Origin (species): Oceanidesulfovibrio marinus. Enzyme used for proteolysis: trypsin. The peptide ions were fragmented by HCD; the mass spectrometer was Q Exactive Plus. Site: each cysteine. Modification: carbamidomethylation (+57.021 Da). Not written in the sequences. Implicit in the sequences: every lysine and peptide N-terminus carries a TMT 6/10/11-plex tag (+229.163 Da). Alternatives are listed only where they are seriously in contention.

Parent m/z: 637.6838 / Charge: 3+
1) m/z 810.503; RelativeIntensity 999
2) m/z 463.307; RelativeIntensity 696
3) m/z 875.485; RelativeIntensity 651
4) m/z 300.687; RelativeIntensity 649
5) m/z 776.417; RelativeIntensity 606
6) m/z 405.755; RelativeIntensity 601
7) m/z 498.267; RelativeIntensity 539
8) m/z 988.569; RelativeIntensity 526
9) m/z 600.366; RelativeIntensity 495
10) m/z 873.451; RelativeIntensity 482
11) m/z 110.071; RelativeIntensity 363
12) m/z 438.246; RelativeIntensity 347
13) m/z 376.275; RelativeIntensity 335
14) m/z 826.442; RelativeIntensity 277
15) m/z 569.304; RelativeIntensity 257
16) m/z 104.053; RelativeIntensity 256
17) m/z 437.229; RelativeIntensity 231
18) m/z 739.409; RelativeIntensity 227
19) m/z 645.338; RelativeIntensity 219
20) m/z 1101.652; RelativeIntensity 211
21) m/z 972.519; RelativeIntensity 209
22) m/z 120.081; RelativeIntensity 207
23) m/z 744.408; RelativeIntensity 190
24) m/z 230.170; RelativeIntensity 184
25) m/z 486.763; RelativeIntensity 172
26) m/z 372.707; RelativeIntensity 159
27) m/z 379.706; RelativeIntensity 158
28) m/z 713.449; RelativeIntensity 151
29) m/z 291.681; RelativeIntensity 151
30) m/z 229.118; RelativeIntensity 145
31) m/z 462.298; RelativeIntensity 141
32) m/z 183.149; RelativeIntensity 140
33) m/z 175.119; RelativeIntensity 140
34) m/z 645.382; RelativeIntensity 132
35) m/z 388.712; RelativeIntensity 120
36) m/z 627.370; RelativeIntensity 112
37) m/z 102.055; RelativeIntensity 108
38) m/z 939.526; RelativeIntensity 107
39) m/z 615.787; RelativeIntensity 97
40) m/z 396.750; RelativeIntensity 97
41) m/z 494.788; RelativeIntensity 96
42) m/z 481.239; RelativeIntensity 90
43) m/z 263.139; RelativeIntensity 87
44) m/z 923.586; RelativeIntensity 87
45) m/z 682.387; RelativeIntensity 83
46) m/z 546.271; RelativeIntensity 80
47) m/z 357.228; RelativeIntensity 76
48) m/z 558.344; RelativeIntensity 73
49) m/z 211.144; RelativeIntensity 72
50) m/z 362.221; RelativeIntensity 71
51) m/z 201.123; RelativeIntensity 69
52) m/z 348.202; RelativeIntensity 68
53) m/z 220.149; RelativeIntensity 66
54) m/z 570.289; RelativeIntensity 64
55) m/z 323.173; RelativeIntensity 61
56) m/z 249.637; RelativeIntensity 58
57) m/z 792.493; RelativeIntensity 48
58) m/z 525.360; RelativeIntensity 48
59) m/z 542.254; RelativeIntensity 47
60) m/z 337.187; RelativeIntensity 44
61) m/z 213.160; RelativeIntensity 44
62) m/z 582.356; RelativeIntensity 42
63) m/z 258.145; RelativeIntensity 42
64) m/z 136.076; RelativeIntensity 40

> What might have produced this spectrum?
- DNSVVEVLSGIAPPER: 0.99

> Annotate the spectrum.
[(102.055, "imm. E"), (175.119, "y1"), (230.170, "cleaved tag"), (249.637, "y4++"), (258.145, "internal-LSG"), (481.239, "y4-NH3"), (498.267, "y4"), (546.271, "b3"), (569.304, "y5"), (645.338, "b4"), (682.387, "y6"), (739.409, "y7"), (744.408, "b5"), (826.442, "y8"), (873.451, "b6"), (939.526, "y9"), (972.519, "b7")]